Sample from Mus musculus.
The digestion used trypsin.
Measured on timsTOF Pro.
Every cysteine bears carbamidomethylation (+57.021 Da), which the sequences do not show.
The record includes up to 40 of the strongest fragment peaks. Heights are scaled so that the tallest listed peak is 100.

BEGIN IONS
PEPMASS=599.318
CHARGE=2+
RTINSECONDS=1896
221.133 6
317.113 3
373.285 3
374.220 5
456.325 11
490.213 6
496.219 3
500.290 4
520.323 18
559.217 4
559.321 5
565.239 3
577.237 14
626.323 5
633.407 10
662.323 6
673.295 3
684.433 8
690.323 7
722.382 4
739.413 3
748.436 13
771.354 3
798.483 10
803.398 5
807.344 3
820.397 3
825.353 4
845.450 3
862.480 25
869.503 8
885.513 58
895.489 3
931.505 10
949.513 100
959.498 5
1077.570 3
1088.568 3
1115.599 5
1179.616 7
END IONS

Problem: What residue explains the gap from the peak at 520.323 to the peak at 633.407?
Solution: Gap 113.084: leucine or isoleucine (L/I), residue mass 113.084.

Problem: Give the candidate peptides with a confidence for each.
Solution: TFSNDIM[Oxidation]LLK
Confidence: near certain

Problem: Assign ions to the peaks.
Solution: 221.133 is a2, 317.113 is int(SND), 373.285 is y3, 456.325 is y4-CH4SO, 520.323 is y4, 633.407 is y5, 684.433 is y6-CH4SO, 748.436 is y6, 798.483 is y7-CH4SO, 807.344 is b7-H2O, 825.353 is b7, 845.450 is y7-NH3, 862.480 is y7, 885.513 is y8-CH4SO, 931.505 is y8-H2O, 949.513 is y8

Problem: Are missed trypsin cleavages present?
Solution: Zero missed sites.

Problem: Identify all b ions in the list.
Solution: b7.

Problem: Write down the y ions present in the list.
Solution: y3, y4, y5, y6, y7 and y8.